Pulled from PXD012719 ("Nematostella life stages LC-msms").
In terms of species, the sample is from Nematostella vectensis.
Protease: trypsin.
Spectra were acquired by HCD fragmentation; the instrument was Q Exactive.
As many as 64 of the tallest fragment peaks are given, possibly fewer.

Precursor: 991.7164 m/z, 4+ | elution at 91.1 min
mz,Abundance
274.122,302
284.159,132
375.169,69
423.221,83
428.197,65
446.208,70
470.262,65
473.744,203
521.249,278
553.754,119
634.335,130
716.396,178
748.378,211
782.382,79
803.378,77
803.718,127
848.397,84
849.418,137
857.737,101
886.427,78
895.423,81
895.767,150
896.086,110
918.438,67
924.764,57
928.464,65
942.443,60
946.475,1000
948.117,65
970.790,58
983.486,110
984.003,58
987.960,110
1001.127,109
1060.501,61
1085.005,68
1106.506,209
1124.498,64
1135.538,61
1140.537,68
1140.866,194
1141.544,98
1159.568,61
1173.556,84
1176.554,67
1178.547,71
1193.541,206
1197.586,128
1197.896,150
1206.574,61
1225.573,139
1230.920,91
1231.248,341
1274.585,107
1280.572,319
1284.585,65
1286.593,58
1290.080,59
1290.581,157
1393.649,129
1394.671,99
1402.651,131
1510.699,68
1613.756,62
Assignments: 521.249: y5 | 634.335: y6 +L | 748.378: y7 +N | 849.418: y8 +T | 946.475: y9 +P | 473.744: y9²⁺ | 1106.506: y10 +C[+57.0215] | 553.754: y10²⁺ | 1193.541: y11 +S | 1280.572: y12 +S | 1393.649: y13 +L | 1613.756: y15 +GY | 1290.080: y23²⁺ | 1140.537: y30³⁺ | 1173.556: y31³⁺ +V | 1230.920: y33³⁺ +TA | 274.122: b2 +LC[+57.0215] | 375.169: b3 +T | 446.208: b4 +A | 803.378: b21³⁺ | 857.737: b22³⁺ +Y | 895.423: b23³⁺ +L | 928.464: y9-H2O | 428.197: b4-H2O | 803.718: b21³⁺ 13C | 1140.866: y30³⁺ 13C | 1231.248: y33³⁺ 13C | 1290.581: y23²⁺ 13C
ID: LC[+57.0215]TAVNEIDKQLGFQHTEEHGYLSSC[+57.0215]PTNLGTGMR
Match confidence: strong
Modified residues: carbamidomethylation on C2 and carbamidomethylation on C26; Molecular formula: C167H263N49O57S3; Calculated monoisotopic mass: 3962.8350 Da; Explained intensity: 61%; Neutral mass: 3962.836 Da